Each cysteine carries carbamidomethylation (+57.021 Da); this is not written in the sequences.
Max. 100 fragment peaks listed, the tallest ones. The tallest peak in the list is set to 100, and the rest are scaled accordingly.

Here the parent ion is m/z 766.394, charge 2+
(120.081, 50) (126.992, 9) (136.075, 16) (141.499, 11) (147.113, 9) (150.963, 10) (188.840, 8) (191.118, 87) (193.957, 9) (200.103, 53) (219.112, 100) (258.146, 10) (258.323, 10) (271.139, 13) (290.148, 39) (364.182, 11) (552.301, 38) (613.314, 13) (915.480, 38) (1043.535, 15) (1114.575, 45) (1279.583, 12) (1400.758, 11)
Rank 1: AFAQAQSYIYIEK
How sure: 99%
PTMs: none; Molecular formula: C72H106N16O21; Monoisotopic mass: 1530.7718 Da; Neutral mass: 1530.773 Da
Ion assignments: 120.081 is immonium F, 136.075 is immonium Y, 147.113 is y1, 191.118 is a2, 200.103 is int(AQ), 219.112 is b2, 258.146 is y2-H2O, 271.139 is int(AQA), 290.148 is b3, 552.301 is y4, 915.480 is y7, 1043.535 is y8, 1114.575 is y9

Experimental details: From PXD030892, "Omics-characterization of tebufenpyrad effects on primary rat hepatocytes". Species sampled: Rattus norvegicus. Sample conditions: treatment: vehicle (DMSO); dose: 0 µM (1% DMSO); time: 24 h. The proteins were cleaved with trypsin. Run on Q Exactive.